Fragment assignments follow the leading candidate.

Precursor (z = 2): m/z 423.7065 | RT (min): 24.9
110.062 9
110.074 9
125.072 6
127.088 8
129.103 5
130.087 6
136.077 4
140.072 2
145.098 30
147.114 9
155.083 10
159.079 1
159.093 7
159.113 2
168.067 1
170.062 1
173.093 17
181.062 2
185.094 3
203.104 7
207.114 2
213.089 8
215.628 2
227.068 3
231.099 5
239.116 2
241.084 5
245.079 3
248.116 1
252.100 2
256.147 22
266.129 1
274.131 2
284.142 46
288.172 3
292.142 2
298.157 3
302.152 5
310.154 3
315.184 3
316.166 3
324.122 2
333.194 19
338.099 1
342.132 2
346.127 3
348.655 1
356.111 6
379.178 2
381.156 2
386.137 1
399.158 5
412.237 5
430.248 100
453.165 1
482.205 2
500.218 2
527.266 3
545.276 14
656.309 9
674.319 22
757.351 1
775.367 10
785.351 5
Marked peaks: y1 +K = 147.114, y2 +W = 333.194, y3 +P = 430.248, y4 +D = 545.276, y5 +E = 674.319, y6 +T = 775.367, b2 +AT = 173.093, y1-H2O = 129.103, y1-NH3 = 130.087, y2-H2O = 315.184, y2-NH3 = 316.166, y3-H2O = 412.237, y4-H2O = 527.266, y5-H2O = 656.309, y6-H2O = 757.351, y6-H2O++ = 379.178, b2-H2O = 155.083, b4-H2O = 399.158, a2 = 145.098, internal-DP-CO = 185.094, internal-TE-CO = 203.104, internal-DP = 213.089, internal-ED-H2O = 227.068, internal-TE = 231.099, internal-ED = 245.079, internal-PW-CO = 256.147, internal-PW = 284.142, internal-EDP-H2O = 324.122, internal-EDP = 342.132, internal-TED = 346.127, imm W = 159.093
First choice: ATEDPWK
Assignment confidence: 99%
Mods: none
Elemental formula: C38H55N9O13
Monoisotopic mass: 845.3919 Da
Precursor mass error: +7.7 ppm
Intensity explained: 79%
Source protein: S-formylglutathione hydrolase (ESD, P10768)
Species: Homo sapiens
Observed mass: 845.398 Da
Residues whose order the peaks leave open: none

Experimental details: The analysed material came from Homo sapiens. Fragmentation: HCD.